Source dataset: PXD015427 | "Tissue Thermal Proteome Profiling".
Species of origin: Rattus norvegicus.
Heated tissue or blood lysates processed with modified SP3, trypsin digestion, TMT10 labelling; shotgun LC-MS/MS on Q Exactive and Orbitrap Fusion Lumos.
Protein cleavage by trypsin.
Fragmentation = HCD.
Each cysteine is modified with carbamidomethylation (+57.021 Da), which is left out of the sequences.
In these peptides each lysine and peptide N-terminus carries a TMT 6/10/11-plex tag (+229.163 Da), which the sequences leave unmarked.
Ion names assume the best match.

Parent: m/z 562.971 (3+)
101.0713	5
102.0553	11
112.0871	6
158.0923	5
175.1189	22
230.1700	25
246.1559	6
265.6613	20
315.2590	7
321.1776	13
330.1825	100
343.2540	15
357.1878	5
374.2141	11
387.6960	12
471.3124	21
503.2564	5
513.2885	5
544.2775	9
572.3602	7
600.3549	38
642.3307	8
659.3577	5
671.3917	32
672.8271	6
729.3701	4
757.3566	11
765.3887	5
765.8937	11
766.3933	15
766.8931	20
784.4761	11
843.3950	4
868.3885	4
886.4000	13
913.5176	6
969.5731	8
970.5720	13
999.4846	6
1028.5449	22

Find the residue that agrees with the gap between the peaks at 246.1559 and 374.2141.
The gap amounts to 128.0582; the matching residue is glutamine (Q) at residue mass 128.0586.

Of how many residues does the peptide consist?
Number of residues: 12.

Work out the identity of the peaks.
[(175.12, "y1"), (246.16, "y2"), (374.21, "y3"), (265.66, "y4^2+"), (659.36, "y5"), (330.18, "y5^2+"), (387.70, "y6^2+"), (544.28, "y9^2+"), (672.83, "y11^2+"), (343.25, "b1"), (471.31, "b2"), (600.35, "b3"), (671.39, "b4"), (784.48, "b5"), (913.52, "b6"), (1028.54, "b7"), (158.09, "y1-NH3"), (357.19, "y3-NH3"), (513.29, "y4-NH3"), (642.33, "y5-NH3"), (321.18, "y5-H2O^2+"), (757.36, "y6-NH3"), (886.40, "y7-NH3"), (999.48, "y8-NH3"), (315.26, "a1"), (572.36, "a3"), (101.07, "Q immonium"), (102.06, "E immonium"), (112.09, "R-NH3 immonium"), (230.17, "tag ion")]

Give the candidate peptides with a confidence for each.
LQEALEDERQAR
Confidence: 99%
Other possibilities: -

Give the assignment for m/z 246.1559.
m/z 246.1559 represents y2, namely the last 2 residues (AR), charge 1+.

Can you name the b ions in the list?
b1, b2, b3, b4, b5, b6 and b7.

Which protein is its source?
Switching B-cell complex subunit SWAP70 (Swap70, D3ZRE7), residues 465 to 476.